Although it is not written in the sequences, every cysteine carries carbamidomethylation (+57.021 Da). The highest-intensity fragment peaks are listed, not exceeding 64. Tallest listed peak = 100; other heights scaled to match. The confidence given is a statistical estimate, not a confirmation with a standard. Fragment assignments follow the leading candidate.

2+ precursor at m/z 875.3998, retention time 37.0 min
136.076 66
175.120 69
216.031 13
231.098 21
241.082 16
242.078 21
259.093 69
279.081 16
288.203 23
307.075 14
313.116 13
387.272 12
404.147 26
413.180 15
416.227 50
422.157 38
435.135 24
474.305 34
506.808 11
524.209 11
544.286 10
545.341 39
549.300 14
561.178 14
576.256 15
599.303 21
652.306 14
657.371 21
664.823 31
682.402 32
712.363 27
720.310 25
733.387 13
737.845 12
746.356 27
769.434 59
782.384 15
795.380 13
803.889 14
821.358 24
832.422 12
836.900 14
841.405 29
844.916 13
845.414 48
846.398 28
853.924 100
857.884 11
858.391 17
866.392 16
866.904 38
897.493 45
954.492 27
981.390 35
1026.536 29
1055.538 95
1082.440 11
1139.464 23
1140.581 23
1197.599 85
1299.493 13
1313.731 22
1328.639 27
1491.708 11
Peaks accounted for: y11 = 1197.599; b2 = 259.093; y1 = 175.120; immonium Y = 136.076; y7 = 769.434; y8 = 897.493; y5 = 545.341; b3 = 422.157; y4 = 474.305; y6 = 682.402; y12^2+ = 664.823; y9 = 1026.536; y12 = 1328.639; y13^2+ = 746.356; b3-H2O = 404.147; y10 = 1140.581; y2 = 288.203; a2 = 231.098; y11^2+ = 599.303; b2-H2O = 241.082; parent-H2O^2+ = 866.392; y3 = 387.272; y13-NH3^2+ = 737.845; y13 = 1491.708
Interpretation: EEYMGNEQSHASVIR
How sure: 99%
PTMs: none | Share of listed intensity explained: 47% | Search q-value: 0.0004 | Measured neutral mass: 1748.785 Da | Order not fixed by the main ion series: none

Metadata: The sample was taken from Methanococcus maripaludis. The study asks which genes and proteins of the methanogenic archaeon Methanococcus maripaludis respond to selenium supply. Five replicate cultures grown with selenite (culture 0) were serially passaged eight times in selenium-free medium (cultures 1 to 8), and the proteome and transcriptome of selenium-adequate and selenium-depleted cells were compared. Selenium sources and putative transporter mutants were further tested with a reporter strain. Sample conditions: strain: JJ (DSM 2067); genome: CP026606; material: cells; medium: McSe medium. Protease for the digest: trypsin. MS2 spectra: HCD, acquired on Q Exactive.